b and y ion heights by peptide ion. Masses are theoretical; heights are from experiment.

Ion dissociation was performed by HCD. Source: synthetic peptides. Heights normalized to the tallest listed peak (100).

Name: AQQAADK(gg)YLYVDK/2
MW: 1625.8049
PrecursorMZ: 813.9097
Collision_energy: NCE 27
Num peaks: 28
147.113 17 y1
200.103 96 b2
262.140 73 y2
328.162 60 b3
361.208 52 y3
399.199 33 b4
470.236 17 b5
521.782 2 y7 2+
524.271 76 y4
579.295 3 y8 2+
585.263 10 b6
614.814 3 y9 2+
637.356 33 y5
650.333 6 y10 2+
714.362 44 y11 2+
778.391 8 y12 2+
800.419 43 y6
827.401 11 b7
990.464 11 b8
1042.557 35 y7
1103.548 23 b9
1157.584 63 y8
1228.621 98 y9
1266.611 19 b10
1299.658 100 y10
1365.680 14 b11
1427.717 53 y11
1480.707 3 b12

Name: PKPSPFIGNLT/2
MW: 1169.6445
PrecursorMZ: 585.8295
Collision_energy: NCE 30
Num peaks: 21
120.066 29 y1
226.155 73 b2
233.150 29 y2
254.150 3 b5 2+
327.684 1 b6 2+
347.193 2 y3
384.226 7 b7 2+
404.214 5 y4
410.240 11 b4
412.737 6 b8 2+
469.758 70 b9 2+
517.298 9 y5
526.300 22 b10 2+
654.361 15 b6
761.419 16 y7
767.445 40 b7
824.466 18 b8
938.509 100 b9
945.504 27 y9
1051.594 16 b10
1073.599 4 y10

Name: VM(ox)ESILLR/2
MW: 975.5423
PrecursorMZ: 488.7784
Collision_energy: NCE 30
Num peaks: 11
175.119 12 y1
247.111 18 b2
288.203 8 y2
376.154 5 b3
401.287 13 y3
439.244 15 y7 2+
463.186 2 b4
514.371 12 y4
601.403 37 y5
730.446 100 y6
877.481 17 y7

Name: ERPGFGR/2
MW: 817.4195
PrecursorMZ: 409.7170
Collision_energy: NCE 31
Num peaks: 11
175.119 13 y1
232.140 4 y2
267.145 37 y5 2+
286.151 25 b2
345.196 56 y6 2+
379.209 4 y3
436.230 14 y4
440.225 3 b4
533.283 100 y5
587.294 5 b5
644.315 8 b6

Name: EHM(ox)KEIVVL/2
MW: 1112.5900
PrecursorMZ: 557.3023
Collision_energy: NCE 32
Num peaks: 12
132.102 60 y1
231.170 100 y2
267.109 46 b2
336.145 8 b5 2+
392.687 33 b6 2+
414.144 21 b3
442.221 52 b7 2+
492.781 6 y8 2+
542.239 13 b4
671.282 29 b5
784.366 63 b6
883.434 79 b7

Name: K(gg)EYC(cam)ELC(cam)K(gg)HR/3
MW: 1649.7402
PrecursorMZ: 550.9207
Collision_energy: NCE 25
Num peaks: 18
175.119 12 y1
312.178 12 y2
357.677 9 y4 2+
372.188 13 b2
414.219 19 y5 2+
478.740 5 y6 2+
535.251 5 b3
554.316 12 y3
558.755 19 y7 2+
640.287 100 y8 2+
670.292 5 b8 2+
695.282 5 b4
704.808 40 y9 2+
714.346 34 y4
738.822 6 b9 2+
824.324 26 b5
827.430 10 y5
937.408 11 b6

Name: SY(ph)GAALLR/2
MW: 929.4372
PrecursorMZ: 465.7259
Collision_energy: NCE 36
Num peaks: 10
175.119 25 y1
288.203 10 y2
331.069 20 b2
388.090 15 b3
401.287 11 y3
459.128 3 b4
472.324 22 y4
543.361 14 y5
600.383 100 y6
843.412 14 y7

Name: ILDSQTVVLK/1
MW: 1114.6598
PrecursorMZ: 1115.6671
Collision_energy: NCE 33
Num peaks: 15
147.113 22 y1
227.175 20 b2
260.197 30 y2
342.202 36 b3
359.265 52 y3
429.234 36 b4
458.334 62 y4
557.293 57 b5
559.381 70 y5
658.341 100 b6
757.409 86 b7
774.472 57 y7
856.477 81 b8
889.499 33 y8
1002.583 19 y9

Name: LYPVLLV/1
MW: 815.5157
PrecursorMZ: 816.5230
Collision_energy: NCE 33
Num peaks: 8
231.170 11 y2
277.155 78 b2
344.254 12 y3
374.207 56 b3
473.276 55 b4
540.376 100 y5
586.360 61 b5
699.444 19 b6

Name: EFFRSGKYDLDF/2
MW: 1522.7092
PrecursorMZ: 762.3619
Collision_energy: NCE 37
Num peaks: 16
166.086 44 y1
277.118 27 b2
281.113 37 y2
508.253 24 b8 2+
565.767 51 b9 2+
580.288 24 b4
622.309 6 b10 2+
667.320 9 b5
679.822 7 b11 2+
724.341 30 b6
852.436 85 b7
1015.500 17 b8
1100.537 5 y9
1130.526 100 b9
1247.605 5 y10
1358.638 7 b11